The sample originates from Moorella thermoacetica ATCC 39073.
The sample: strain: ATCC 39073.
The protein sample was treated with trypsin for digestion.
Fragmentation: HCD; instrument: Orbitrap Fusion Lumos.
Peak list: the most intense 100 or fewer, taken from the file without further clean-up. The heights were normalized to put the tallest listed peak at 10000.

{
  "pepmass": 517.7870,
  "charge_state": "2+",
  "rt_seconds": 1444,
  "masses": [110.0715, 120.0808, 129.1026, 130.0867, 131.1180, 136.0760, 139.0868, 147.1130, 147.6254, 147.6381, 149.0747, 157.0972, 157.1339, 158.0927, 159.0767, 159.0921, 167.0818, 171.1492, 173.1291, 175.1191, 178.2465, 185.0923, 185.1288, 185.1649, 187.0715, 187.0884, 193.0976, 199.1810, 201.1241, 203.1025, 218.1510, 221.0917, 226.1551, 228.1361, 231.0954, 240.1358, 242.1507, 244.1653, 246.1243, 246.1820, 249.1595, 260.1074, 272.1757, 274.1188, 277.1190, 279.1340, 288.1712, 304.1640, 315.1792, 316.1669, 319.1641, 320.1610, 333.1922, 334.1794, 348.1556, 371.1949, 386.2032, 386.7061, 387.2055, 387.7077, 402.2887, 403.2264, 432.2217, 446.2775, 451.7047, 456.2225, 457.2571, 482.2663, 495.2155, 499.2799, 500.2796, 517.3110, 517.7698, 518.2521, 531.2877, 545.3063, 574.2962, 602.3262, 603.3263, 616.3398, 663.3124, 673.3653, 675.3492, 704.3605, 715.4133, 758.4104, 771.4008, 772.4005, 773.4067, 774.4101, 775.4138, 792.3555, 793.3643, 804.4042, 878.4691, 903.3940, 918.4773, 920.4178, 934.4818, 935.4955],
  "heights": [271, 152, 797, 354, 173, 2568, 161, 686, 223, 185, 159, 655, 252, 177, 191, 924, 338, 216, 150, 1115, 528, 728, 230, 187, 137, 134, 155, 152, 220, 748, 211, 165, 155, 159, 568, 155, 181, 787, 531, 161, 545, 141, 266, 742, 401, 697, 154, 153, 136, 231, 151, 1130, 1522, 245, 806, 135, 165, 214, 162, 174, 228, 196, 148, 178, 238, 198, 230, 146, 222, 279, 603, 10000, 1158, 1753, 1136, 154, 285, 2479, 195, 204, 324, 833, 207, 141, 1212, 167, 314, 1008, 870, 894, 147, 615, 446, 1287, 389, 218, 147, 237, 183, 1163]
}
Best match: VGYLAGNNVK
Probability: 0.99
Modifications: none
Molecular formula: C46H75N13O14
Error: +3.7 ppm
Intensity explained: 25%
Bond coverage: 8 of 9
Neutral mass: 1033.559 Da
Order not shown by the fragments: G6-N7
What each peak is: 129.1026: a2, 130.0867: y1-NH3, 136.0760: immonium Y, 139.0868: b2-H2O, 147.1130: y1, 157.0972: b2, 242.1507: int. LAG, 246.1820: y2, 320.1610: b3, 334.1794: int. GYL, 531.2877: y5, 602.3262: y6, 603.3263: y6 13C, 675.3492: b7, 715.4133: y7, 878.4691: y8, 918.4773: y9-NH3, 935.4955: y9